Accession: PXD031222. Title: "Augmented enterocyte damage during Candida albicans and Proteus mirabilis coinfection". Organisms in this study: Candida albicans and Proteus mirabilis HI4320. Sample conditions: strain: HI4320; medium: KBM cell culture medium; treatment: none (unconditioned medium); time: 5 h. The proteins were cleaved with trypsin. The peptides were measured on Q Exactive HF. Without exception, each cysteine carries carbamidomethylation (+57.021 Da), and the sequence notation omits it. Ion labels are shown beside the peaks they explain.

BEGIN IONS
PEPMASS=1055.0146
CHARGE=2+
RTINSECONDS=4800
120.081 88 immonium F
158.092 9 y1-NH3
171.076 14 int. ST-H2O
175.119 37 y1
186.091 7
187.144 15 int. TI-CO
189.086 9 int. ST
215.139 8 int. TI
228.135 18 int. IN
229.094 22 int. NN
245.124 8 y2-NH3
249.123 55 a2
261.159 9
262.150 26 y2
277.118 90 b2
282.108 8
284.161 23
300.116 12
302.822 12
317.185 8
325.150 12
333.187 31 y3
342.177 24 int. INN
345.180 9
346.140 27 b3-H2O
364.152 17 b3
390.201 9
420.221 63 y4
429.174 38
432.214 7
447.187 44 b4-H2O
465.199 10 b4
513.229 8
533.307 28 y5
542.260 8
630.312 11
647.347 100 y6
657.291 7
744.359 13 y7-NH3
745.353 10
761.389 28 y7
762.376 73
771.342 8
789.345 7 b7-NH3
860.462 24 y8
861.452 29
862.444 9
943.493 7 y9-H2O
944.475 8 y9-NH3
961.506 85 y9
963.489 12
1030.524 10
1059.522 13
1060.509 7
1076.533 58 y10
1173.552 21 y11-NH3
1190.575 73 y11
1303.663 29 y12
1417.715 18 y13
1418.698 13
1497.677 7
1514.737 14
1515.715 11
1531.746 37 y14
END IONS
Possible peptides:
* FESTINNLNN(deam)TVNNLSASR: 98%
Theoretical neutral mass: 2108.0134 Da; Precursor mass error: +0.6 ppm; Matched intensity: 74%; Bond coverage: 17 of 18; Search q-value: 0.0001; Residues whose order the peaks leave open: F1-E2